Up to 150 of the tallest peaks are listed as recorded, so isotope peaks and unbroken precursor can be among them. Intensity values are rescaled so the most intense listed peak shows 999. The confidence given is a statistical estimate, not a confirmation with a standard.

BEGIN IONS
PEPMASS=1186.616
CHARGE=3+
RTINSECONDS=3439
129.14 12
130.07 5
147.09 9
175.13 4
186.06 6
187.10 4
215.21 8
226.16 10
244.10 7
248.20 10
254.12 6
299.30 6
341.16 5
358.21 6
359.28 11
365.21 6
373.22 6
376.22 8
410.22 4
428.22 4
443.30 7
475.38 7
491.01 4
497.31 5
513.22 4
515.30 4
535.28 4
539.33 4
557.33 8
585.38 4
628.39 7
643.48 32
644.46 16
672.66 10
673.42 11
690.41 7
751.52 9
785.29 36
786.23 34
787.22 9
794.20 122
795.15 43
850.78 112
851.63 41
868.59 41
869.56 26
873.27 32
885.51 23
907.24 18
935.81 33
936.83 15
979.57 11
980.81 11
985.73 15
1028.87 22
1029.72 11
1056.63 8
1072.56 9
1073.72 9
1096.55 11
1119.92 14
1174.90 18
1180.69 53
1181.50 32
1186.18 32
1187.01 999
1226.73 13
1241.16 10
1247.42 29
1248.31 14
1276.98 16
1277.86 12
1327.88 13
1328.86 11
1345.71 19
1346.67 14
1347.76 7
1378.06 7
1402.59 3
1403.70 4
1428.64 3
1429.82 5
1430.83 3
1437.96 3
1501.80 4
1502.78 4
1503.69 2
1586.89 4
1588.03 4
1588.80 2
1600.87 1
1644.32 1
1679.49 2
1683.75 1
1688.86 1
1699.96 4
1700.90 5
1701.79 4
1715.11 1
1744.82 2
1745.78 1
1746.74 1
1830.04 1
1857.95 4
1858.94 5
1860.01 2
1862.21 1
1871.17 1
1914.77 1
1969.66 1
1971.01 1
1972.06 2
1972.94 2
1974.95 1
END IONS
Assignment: LSASSEDISDRLAGVSVGLPSSTTTEQPKPAVQTK selected as M+1 (0.70); else LSASSEDISDRLAGVSVGLPSSTTTEQ[+0.9840]PKPAVQTK (0.10); else something unlisted (0.20)
Deamidation and a 13C precursor both add about 1 Da.
Observed mass: 3556.826 Da (M+1 peak)
Fragment matches for the first candidate: y1-H2O (129.14) | y1 (147.09) | a3 (244.10) | y2 (248.20) | b3-H2O (254.12) | b4-H2O (341.16) | y3-H2O (358.21) | b4 (359.28) | y3 (376.22) | b5-H2O (428.22) | y4 (475.38) | b6-H2O (557.33) | y6 (643.48) | y6 isotope (644.46) | b13^2 (673.42) | b7 (690.41) | b15^2 (751.52) | b8-H2O (785.29) | y16^2 (850.78) | y8 (868.59) | y8 isotope (869.56) | b18^2 (873.27) | y17^2 (907.24) | y18^2 (935.81) | y9-NH3 (979.57) | y20^2 (1028.87) | y33^3 (1119.92) | precursor-H2O^3 (1180.69) | y11 (1226.73) | y25^2 (1276.98) | y12 (1327.88) | y12 isotope (1328.86) | b13 (1345.71) | b13 isotope (1346.67) | y27^2 (1378.06) | b14 (1402.59) | y13 (1428.64) | b15 (1501.80) | b15 isotope (1502.78) | y16 (1699.96) | y16 isotope (1700.90) | b18 (1744.82) | b18 isotope (1745.78) | b19 (1857.95) | b19 isotope (1858.94)

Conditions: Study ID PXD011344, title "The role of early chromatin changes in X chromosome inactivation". Species of origin: Mus musculus. Conditions of this sample: strain: TX1072 female embryonic stem cell line or derived clone; material: embryonic stem cell nuclear extract; extract: anti-FLAG immunoprecipitation, on-bead digest. Proteins were proteolysed with trypsin. Setup: Orbitrap Fusion, HCD. Expect fragment mass errors of up to 0.5 m/z.